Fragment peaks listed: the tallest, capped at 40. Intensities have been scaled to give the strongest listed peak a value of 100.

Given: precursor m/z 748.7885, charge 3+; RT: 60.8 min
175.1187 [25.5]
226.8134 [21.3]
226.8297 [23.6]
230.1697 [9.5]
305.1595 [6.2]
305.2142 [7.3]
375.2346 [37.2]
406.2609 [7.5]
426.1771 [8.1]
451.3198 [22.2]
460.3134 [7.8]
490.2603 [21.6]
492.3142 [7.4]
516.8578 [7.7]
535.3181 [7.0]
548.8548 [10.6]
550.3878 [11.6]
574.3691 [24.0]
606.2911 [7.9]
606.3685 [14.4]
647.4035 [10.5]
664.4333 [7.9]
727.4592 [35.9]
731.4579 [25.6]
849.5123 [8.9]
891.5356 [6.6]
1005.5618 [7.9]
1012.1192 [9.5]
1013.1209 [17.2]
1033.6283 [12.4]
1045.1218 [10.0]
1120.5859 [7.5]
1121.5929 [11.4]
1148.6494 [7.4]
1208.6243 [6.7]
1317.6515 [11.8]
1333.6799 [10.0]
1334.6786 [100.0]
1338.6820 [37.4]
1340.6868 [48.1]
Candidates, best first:
- (tmtpro)-K(tmtpro)M(ox)VIN(deam)ALNANVK(tmtpro) - 0.99
Formula: C81[13C]21H177N19[15N]6O27S | Bonds covered: 7 of 11 | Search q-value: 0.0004 | Measured neutral mass: 2243.344 Da | Order not shown by the fragments: K1-V3, A6-L7, N8-A9
Assignments: 451.3198 -> y1 +K(tmtpro) | 550.3878 -> y2 +V | 664.4333 -> y3 +N | 849.5123 -> y5 +NA | 1033.6283 -> y7 +AL | 1148.6494 -> y8 +N(deam) | 492.3142 -> b3^2 +(tmtpro)-K(tmtpro)M(ox)V | 548.8548 -> b4^2 +I | 606.3685 -> b5^2 +N(deam) | 647.4035 -> y3-17 | 727.4592 -> prec-64^3 | 305.2142 -> cleaved tag

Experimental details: Digestion protease: trypsin. Run on Orbitrap Fusion Lumos.